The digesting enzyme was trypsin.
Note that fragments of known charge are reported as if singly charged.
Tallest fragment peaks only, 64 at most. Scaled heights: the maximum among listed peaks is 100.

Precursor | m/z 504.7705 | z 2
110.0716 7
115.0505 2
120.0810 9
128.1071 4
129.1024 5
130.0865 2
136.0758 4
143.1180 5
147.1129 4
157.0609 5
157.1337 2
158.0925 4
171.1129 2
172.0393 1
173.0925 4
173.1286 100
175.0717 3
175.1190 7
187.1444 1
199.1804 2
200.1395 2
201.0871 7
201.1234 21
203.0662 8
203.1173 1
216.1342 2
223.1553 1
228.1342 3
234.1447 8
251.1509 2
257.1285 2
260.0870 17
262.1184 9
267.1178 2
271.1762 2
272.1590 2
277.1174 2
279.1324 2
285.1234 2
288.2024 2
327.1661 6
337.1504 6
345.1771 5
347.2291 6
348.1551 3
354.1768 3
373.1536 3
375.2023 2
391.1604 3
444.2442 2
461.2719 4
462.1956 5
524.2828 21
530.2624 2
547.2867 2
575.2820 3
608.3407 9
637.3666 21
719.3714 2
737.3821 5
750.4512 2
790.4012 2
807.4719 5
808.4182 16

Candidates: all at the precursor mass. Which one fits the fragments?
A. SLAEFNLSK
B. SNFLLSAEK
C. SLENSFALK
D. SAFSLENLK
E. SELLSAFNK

SLAEFNLSK, choice A.

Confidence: 0.99
Annotated peaks: 147.1129 y(1), 234.1447 y(2), 347.2291 y(3), 461.2719 y(4), 608.3407 y(5), 737.3821 y(6), 808.4182 y(7), 201.1234 b(2), 272.1590 b(3), 129.1024 y(1)-H2O, 130.0865 y(1)-NH3, 216.1342 y(2)-H2O, 444.2442 y(4)-NH3, 719.3714 y(6)-H2O, 530.2624 b(5)-H2O, 173.1286 a(2), 173.0925 int. AE-CO, 200.1395 int. NL-CO, 201.0871 int. AE, 228.1342 int. NL, 262.1184 int. FN, 277.1174 int. EF, 348.1551 int. AEF, 373.1536 int. EFN-H2O, 375.2023 int. FNL, 391.1604 int. EFN, 462.1956 int. AEFN, 120.0810 Imm-F